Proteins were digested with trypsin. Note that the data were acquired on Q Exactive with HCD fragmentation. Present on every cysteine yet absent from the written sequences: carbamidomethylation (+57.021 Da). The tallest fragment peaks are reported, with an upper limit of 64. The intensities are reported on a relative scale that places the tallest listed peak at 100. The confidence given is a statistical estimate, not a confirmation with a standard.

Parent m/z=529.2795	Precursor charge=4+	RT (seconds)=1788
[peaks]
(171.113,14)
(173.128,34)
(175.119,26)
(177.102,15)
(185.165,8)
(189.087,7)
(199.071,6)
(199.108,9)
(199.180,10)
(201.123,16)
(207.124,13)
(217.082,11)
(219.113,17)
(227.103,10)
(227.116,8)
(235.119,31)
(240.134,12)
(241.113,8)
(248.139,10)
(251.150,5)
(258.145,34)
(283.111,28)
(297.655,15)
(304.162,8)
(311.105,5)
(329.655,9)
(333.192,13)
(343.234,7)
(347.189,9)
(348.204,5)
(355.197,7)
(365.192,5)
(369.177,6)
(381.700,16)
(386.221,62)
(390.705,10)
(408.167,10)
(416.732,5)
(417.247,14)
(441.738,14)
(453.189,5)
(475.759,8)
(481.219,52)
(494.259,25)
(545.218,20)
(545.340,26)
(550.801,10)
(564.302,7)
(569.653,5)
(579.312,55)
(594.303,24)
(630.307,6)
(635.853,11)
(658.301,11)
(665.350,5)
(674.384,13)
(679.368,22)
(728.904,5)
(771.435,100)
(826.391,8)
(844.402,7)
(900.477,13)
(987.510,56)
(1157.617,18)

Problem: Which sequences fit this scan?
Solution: M(+15.99)YPHLVSLGISEPEKIER [secure]

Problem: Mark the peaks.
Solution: y1 (175.12), y2 (304.16), y3 (417.25), y4 (545.34), y5 (674.38), y6 (771.44), y6(2+) (386.22), y7 (900.48), y8 (987.51), y8(2+) (494.26), y9(2+) (550.80), y10 (1157.62), y10(2+) (579.31), y11(2+) (635.85), y12(2+) (679.37), y13(2+) (728.90), y15(3+) (569.65), b2 (311.11), b4 (545.22), b5 (658.30), b5(2+) (329.66), b7 (844.40), b10(2+) (564.30), y7-18(2+) (441.74), b4-64 (481.22), b5-64 (594.30), b7-18 (826.39), a2 (283.11), a5 (630.31), LG internal (171.11), SL-28 internal (173.13), SE-28 internal (189.09), SE-18 internal (199.07), EP-28 internal (199.11), SL internal (201.12), PH-28 internal (207.12), SE internal (217.08), EP internal (227.10), PH internal (235.12), EK-18 internal (240.13), HL internal (251.15), EK internal (258.15), PHL internal (348.20), PEK internal (355.20)

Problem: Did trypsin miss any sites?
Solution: Yes, 1; the enzyme did not cut after K15.